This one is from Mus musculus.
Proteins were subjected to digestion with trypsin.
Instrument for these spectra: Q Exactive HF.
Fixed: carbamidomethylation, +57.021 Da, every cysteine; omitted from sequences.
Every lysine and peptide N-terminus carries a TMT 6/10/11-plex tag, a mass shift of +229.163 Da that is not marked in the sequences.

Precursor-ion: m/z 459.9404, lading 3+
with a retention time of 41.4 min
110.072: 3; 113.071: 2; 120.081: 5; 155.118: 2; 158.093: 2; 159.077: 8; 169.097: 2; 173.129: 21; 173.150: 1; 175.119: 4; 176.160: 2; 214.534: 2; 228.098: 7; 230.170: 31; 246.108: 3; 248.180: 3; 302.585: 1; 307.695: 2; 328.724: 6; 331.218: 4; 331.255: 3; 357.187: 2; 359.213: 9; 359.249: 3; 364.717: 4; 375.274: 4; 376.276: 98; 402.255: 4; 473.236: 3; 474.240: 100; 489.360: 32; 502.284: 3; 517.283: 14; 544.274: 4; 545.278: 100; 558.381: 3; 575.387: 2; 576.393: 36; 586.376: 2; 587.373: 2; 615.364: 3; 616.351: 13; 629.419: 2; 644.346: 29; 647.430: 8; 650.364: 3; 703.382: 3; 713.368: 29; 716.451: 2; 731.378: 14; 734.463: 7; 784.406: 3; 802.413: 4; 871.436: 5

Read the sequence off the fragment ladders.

Taking the precursor at m/z 459.9404 with its charge of 3+, we get a neutral mass of 1376.799 Da.

y series (read from the C-terminus; start 19.018, water plus a proton):
y1 376.276: +357.258 = K(+229.16)
y2 489.360: +113.084 = L/I
y3 576.393: +87.033 = S
y4 647.430: +71.037 = A
y5 734.463: +87.033 = S
What is left from the last y ion to MH+: 643.34 = a gap that this step does not resolve

The b ions, taken from the N-terminus, build up from a proton (1.007):
b1 359.213: +358.206 = E with the terminal +229.16
b2 474.240: +115.027 = D
b3 545.278: +71.038 = A
b4 644.346: +99.068 = V
b5 731.378: +87.032 = S
b6 802.413: +71.035 = A
Remaining mass between the last b ion and MH+ - H2O: 557.38 = a gap that this step does not resolve

With a calculated mass of 1376.792 Da, EDAVSASLK is the matched peptide. The mass differences alone cannot distinguish L from I.

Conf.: very strong
Peak identities: 376.276: y1 | 489.360: y2 | 576.393: y3 | 647.430: y4 | 734.463: y5 | 359.213: b1 | 474.240: b2 | 545.278: b3 | 644.346: b4 | 731.378: b5 | 802.413: b6 | 359.249: y1-NH3 | 558.381: y3-H2O | 629.419: y4-H2O | 716.451: y5-H2O | 713.368: b5-H2O | 784.406: b6-H2O | 871.436: b7-H2O | 331.218: a1 | 517.283: a3 | 616.351: a4 | 703.382: a5 | 159.077: internal-SA | 228.098: internal-SAS-H2O | 246.108: internal-SAS | 230.170: whole tag